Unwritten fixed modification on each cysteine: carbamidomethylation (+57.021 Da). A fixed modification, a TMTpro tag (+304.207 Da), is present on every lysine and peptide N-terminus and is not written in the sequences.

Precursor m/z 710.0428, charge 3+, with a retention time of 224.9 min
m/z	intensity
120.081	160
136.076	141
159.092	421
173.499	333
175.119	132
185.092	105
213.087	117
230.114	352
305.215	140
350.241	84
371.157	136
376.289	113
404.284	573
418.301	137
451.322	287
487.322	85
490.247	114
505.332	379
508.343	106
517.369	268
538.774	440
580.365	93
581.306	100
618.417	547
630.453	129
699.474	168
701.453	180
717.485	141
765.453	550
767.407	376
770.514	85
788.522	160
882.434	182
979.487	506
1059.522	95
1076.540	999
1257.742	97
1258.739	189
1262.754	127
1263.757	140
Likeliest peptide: VTIM[Oxidation]WTPPDSVVSGYR
Match probability: 0.99
Mods: oxidation on M4
Monoisotopic mass: 2127.0995 Da
Precursor error: +3.3 ppm
Intensity explained: 66%
Cleavages seen: 10 of 15
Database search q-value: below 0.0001
Protein: Fibronectin (Fn1, P11276)
Organism: Mus musculus
Order not fixed by the main ion series: W5-T6, S10-V11, V12-Y15
Annotated peaks: 175.119 = y1; 581.306 = y5; 767.407 = y7; 882.434 = y8; 979.487 = y9; 490.247 = y9++; 1076.540 = y10; 538.774 = y10++; 404.284 = b1; 505.332 = b2; 618.417 = b3; 765.453 = b4; 1059.522 = y10-NH3; 487.322 = b2-H2O; 701.453 = b4-CH4SO; 376.289 = a1; 185.092 = internal PD-CO; 213.087 = internal PD; 136.076 = imm. Y; 159.092 = imm. W; 305.215 = cleaved tag

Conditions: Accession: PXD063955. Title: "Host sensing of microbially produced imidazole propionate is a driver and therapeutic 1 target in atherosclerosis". The biological source of the sample is Mus musculus. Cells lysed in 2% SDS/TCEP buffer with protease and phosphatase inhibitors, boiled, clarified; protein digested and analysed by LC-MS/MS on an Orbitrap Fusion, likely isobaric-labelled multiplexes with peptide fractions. Enzymatic digestion was performed using trypsin. Acquisition details: instrument Orbitrap Fusion, fragmentation HCD.